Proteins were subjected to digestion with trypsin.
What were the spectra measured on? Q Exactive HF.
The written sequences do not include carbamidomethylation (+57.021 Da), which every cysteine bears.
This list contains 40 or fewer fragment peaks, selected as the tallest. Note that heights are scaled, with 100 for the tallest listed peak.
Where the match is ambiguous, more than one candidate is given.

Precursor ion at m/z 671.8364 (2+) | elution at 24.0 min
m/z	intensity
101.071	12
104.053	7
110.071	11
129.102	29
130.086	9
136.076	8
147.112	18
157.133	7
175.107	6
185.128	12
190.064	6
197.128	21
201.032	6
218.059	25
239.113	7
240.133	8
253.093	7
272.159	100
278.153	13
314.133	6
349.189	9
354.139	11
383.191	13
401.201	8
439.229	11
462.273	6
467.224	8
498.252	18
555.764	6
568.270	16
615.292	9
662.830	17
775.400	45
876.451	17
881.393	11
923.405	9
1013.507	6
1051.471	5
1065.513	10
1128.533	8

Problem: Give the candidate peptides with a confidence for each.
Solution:
1. ITDHTPSELAMK	99%

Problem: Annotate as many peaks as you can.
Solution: 147.112 y1, 278.153 y2, 349.189 y3, 462.273 y4, 775.400 y7, 876.451 y8, 1013.507 y9, 1128.533 y10, 615.292 y11^2+, 467.224 b4, 568.270 b5, 881.393 b8, 1065.513 b10, 129.102 y1-H2O, 130.086 y1-NH3, 498.252 y9-H2O^2+, 555.764 y10-H2O^2+, 197.128 b2-H2O, 439.229 a4, 662.830 precursor-H2O^2+, 157.133 LA-CO internal, 185.128 LA internal, 239.113 HT internal, 253.093 DH internal, 314.133 PSE internal, 354.139 TDH internal, 401.201 SELA internal, 104.053 immonium M, 110.071 immonium H

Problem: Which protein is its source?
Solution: Fructose-bisphosphate aldolase (LOC116288771, A0A6P8H7K2, Actinia tenebrosa), residues 151 to 162.

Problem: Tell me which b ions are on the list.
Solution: b4, b5, b8 and b10.